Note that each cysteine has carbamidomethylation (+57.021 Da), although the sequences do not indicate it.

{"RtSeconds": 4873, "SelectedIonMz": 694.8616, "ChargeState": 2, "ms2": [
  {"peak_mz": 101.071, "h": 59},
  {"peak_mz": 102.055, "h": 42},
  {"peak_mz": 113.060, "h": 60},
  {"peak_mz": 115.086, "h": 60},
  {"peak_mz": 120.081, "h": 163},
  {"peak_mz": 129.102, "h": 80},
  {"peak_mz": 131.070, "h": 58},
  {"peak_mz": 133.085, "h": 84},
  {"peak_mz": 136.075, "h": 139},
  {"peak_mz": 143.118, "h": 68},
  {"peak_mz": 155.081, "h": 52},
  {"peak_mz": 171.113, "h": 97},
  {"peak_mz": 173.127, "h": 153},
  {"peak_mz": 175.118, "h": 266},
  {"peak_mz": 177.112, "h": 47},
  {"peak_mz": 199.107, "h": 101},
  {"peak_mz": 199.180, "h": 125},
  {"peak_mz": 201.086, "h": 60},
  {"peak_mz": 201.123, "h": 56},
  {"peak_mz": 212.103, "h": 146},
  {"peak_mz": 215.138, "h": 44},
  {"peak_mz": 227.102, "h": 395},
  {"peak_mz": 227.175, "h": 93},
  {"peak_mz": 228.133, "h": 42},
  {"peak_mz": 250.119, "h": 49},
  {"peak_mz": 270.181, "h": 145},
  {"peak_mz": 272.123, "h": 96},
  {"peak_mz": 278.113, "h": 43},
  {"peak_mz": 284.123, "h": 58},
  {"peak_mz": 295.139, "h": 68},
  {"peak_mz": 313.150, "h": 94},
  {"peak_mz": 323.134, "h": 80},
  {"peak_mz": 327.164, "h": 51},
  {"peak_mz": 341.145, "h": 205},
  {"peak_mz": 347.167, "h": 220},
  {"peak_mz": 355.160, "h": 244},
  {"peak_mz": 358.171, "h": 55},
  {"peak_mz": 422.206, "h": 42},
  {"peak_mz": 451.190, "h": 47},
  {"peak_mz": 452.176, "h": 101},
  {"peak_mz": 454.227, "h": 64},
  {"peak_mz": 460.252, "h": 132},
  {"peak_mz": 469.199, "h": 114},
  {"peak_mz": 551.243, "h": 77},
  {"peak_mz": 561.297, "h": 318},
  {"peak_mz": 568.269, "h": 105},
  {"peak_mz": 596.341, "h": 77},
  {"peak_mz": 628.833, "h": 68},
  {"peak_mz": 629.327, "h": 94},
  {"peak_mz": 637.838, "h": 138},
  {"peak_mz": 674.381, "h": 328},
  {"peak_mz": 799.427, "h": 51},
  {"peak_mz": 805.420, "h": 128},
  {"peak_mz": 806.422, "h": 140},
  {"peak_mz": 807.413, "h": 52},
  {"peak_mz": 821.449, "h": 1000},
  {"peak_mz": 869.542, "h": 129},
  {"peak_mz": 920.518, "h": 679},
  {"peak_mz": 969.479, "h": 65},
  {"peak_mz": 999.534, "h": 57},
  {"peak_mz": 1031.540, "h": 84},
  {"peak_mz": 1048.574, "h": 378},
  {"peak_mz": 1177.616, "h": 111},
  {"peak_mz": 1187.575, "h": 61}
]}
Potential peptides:
  GGPEQVFLTIGDR (prob. 0.99)
Mods: none
Chemical formula: C61H97N17O20
Monoisotopic mass: 1387.7096 Da
Share of listed intensity explained: 73%
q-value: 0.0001
Neutral mass: 1387.709 Da
Peak identities: 101.071 (Q immonium); 102.055 (E immonium); 120.081 (F immonium); 143.118 (internal-IG-CO); 155.081 (internal-GP); 171.113 (internal-IG); 175.118 (y1); 199.107 (internal-PE-CO); 212.103 (b3); 215.138 (internal-LT); 227.102 (internal-PE); 228.133 (internal-QV); 284.123 (internal-GPE); 313.150 (a4); 323.134 (b4-H2O); 341.145 (b4); 347.167 (y3); 355.160 (internal-PEQ); 451.190 (b5-H2O); 452.176 (b5-NH3); 454.227 (internal-PEQV); 460.252 (y4); 469.199 (b5); 551.243 (b6-NH3); 561.297 (y5); 568.269 (b6); 628.833 (y11-H2O++); 629.327 (y11-NH3++); 637.838 (y11++); 674.381 (y6); 821.449 (y7); 920.518 (y8); 1031.540 (y9-NH3); 1048.574 (y9); 1177.616 (y10)

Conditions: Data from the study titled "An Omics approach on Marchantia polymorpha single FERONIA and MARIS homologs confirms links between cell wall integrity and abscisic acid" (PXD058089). The sample material stems from Marchantia polymorpha. Recorded for this sample: run type: fraction series; material: thallus with rhizoids; pooled conditions: Tak-1, Tak-2, Mpfer-1, Mpmri-1; extract: strong cation exchange fractionation; fraction: SCX fraction 6. Protein cleavage by trypsin. Spectra were recorded on Q Exactive Plus using HCD fragmentation.